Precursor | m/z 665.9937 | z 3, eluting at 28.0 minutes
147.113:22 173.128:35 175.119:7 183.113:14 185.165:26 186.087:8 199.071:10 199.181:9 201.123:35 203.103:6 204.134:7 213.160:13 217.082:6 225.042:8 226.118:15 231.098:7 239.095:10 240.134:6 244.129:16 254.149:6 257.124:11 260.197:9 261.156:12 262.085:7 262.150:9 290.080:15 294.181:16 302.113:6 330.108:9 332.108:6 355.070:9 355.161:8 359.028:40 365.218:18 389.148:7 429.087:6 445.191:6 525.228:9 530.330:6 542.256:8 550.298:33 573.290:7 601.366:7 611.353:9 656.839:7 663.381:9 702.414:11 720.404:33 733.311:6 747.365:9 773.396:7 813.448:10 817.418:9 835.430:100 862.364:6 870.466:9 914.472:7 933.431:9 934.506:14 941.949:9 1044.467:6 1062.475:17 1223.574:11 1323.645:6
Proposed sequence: LSEDKTVC[+57.0215]EVN[+0.9840]GLGQAFK, high
Molecular formula: C85H138N22O31S | Intensity explained: 59% | Cleavages seen: 14 of 17 | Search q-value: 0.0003 | Protein match: 3-phosphoshikimate 1-carboxyvinyltransferase (aroA, B6EIX8) | Observed mass: 1994.959 Da | Stretches of unproven order: E3-D4, T6-V7, G14-Q15
Ion assignments: 147.113 (y1) | 173.128 (a2) | 183.113 (y3++) | 186.087 (internal-GQ) | 199.071 (internal-SE-H2O) | 201.123 (b2) | 217.082 (internal-SE) | 244.129 (internal-DK) | 257.124 (internal-GQA) | 262.085 (internal-C[+57.0215]E-CO) | 290.080 (internal-C[+57.0215]E) | 294.181 (y2) | 332.108 (internal-SED) | 365.218 (y3) | 389.148 (internal-VC[+57.0215]E) | 445.191 (b4) | 550.298 (y5) | 573.290 (b5) | 663.381 (y6) | 720.404 (y7) | 773.396 (b7) | 835.430 (y8) | 933.431 (b8) | 934.506 (y9) | 941.949 (y17++) | 1044.467 (b9-H2O) | 1062.475 (b9) | 1223.574 (y11)

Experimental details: Sample from Aliivibrio salmonicida LFI1238. Experimental condition: strain: LFI1238; medium: minimal medium with 1% beta-chitin as sole carbon source; time: mid-exponential phase. The proteins were cleaved with trypsin. How were the spectra acquired? On Q Exactive, using HCD.